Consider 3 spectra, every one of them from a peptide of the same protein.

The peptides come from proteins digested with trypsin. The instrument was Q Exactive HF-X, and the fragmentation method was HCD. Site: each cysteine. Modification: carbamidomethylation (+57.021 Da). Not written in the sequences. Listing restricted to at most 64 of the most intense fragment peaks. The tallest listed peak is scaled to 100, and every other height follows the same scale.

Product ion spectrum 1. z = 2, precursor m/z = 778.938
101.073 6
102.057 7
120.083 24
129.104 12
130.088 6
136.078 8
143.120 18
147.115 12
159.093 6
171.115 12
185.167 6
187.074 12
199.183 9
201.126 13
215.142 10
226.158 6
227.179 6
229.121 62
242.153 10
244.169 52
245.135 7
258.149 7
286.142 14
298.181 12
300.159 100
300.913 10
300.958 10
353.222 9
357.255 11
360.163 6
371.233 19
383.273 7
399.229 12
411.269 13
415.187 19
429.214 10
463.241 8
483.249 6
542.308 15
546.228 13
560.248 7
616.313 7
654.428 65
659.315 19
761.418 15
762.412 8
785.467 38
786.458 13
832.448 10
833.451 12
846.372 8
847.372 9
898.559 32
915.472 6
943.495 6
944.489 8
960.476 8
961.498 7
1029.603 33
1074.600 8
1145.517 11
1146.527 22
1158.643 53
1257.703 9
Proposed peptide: IDAVEMLMPSLLPK
Chance of being right: 99%
Not ruled out: none close
Assigned peaks:
101.073 6 ?
102.057 7 Imm-E
120.083 24 ?
129.104 12 y1-H2O
130.088 6 y1-NH3
136.078 8 ?
143.120 18 int AV-CO
147.115 12 y1
159.093 6 ?
171.115 12 int AV
185.167 6 ?
187.074 12 int DA
199.183 9 int LL-CO
201.126 13 a2
215.142 10 ?
226.158 6 y2-H2O
227.179 6 int LL
229.121 62 b2
242.153 10 ?
244.169 52 y2
245.135 7 int ML
258.149 7 ?
286.142 14 int DAV
298.181 12 int PSL
300.159 100 b3
300.913 10 ?
300.958 10 ?
353.222 9 ?
357.255 11 y3
360.163 6 int VEM
371.233 19 a4
383.273 7 ?
399.229 12 b4
411.269 13 int PSLL
415.187 19 int DAVE
429.214 10 ?
463.241 8 ?
483.249 6 ?
542.308 15 ?
546.228 13 ?
560.248 7 ?
616.313 7 ?
654.428 65 y6
659.315 19 b6
761.418 15 ?
762.412 8 ?
785.467 38 y7
786.458 13 ?
832.448 10 ?
833.451 12 ?
846.372 8 ?
847.372 9 ?
898.559 32 y8
915.472 6 ?
943.495 6 ?
944.489 8 ?
960.476 8 ?
961.498 7 ?
1029.603 33 y9
1074.600 8 ?
1145.517 11 ?
1146.527 22 ?
1158.643 53 y10
1257.703 9 y11

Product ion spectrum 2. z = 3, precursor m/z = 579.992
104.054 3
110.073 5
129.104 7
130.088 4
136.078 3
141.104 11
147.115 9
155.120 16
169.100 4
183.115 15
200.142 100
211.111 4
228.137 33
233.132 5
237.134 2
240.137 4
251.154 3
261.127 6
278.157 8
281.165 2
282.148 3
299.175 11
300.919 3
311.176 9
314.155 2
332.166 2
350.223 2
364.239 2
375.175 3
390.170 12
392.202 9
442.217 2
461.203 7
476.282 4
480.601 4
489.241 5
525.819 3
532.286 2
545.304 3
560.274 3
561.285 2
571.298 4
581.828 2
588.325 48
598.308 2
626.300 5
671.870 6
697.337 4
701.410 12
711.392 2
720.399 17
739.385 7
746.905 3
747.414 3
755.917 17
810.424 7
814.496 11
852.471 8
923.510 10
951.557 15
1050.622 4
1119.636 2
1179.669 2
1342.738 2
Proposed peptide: NIAPYEVHLIPVNMK
Chance of being right: 99%
Not ruled out: none close
Assigned peaks:
104.054 3 Imm-M
110.073 5 Imm-H
129.104 7 y1-H2O
130.088 4 y1-NH3
136.078 3 Imm-Y
141.104 11 int AP-CO
147.115 9 y1
155.120 16 ?
169.100 4 int AP
183.115 15 ?
200.142 100 a2
211.111 4 b2-NH3
228.137 33 b2
233.132 5 ?
237.134 2 ?
240.137 4 ?
251.154 3 int HL
261.127 6 y2-NH3
278.157 8 y2
281.165 2 b3-H2O
282.148 3 b3-NH3
299.175 11 b3
300.919 3 ?
311.176 9 int PVN
314.155 2 ?
332.166 2 int APY
350.223 2 int VHL
364.239 2 int HLI
375.175 3 y3-NH3
390.170 12 int PYE
392.202 9 y3
442.217 2 int PVNM
461.203 7 ?
476.282 4 y8++
480.601 4 y12+++
489.241 5 int PYEV
525.819 3 y9++
532.286 2 ?
545.304 3 ?
560.274 3 ?
561.285 2 ?
571.298 4 y5-NH3
581.828 2 y10-NH3++
588.325 48 y5
598.308 2 ?
626.300 5 int PYEVH
671.870 6 y11++
697.337 4 ?
701.410 12 y6
711.392 2 y12-H2O++
720.399 17 y12++
739.385 7 int PYEVHL
746.905 3 y13-H2O++
747.414 3 y13-H2O++ isotope
755.917 17 y13++
810.424 7 ?
814.496 11 y7
852.471 8 ?
923.510 10 ?
951.557 15 y8
1050.622 4 y9
1119.636 2 ?
1179.669 2 y10
1342.738 2 y11

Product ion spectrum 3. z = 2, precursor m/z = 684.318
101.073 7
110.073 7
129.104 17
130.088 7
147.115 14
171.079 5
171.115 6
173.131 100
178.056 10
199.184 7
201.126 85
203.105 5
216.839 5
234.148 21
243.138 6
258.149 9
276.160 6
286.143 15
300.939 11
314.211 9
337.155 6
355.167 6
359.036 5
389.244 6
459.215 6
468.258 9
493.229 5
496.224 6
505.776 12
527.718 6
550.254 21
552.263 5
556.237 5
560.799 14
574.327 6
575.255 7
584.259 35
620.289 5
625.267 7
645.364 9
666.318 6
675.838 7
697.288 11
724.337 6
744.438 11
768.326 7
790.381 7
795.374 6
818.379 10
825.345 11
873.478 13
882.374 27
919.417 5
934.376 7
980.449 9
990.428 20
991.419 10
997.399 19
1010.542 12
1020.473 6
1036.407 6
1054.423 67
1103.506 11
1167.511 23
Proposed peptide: SIIGDGGAM(ox)GGSDSK
Chance of being right: 99%
Not ruled out: none close
Assigned peaks:
101.073 7 ?
110.073 7 ?
129.104 17 y1-H2O
130.088 7 y1-NH3
147.115 14 y1
171.079 5 ?
171.115 6 int IG
173.131 100 a2
178.056 10 ?
199.184 7 ?
201.126 85 b2
203.105 5 ?
216.839 5 ?
234.148 21 y2
243.138 6 ?
258.149 9 ?
276.160 6 ?
286.143 15 int IGD
300.939 11 ?
314.211 9 b3
337.155 6 ?
355.167 6 ?
359.036 5 ?
389.244 6 ?
459.215 6 ?
468.258 9 ?
493.229 5 y5
496.224 6 ?
505.776 12 ?
527.718 6 y12++
550.254 21 y6
552.263 5 ?
556.237 5 ?
560.799 14 ?
574.327 6 ?
575.255 7 y13-H2O++
584.259 35 y13++
620.289 5 ?
625.267 7 ?
645.364 9 ?
666.318 6 ?
675.838 7 ?
697.288 11 y7
724.337 6 ?
744.438 11 ?
768.326 7 y8
790.381 7 a9
795.374 6 ?
818.379 10 b9
825.345 11 y9
873.478 13 ?
882.374 27 y10
919.417 5 ?
934.376 7 ?
980.449 9 ?
990.428 20 y12-CH4SO
991.419 10 ?
997.399 19 y11
1010.542 12 ?
1020.473 6 ?
1036.407 6 y12-H2O
1054.423 67 y12
1103.506 11 y13-CH4SO
1167.511 23 y13

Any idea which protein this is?
Proline--tRNA ligase (proS, A0AAW9JR97, Carnobacterium maltaromaticum).

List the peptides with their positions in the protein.
IDAVEMLMPSLLPK (64-77), SIIGDGGAMGGSDSK (194-208), NIAPYEVHLIPVNMK (467-481).

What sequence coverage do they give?
8% coverage, from 44 of 568 residues.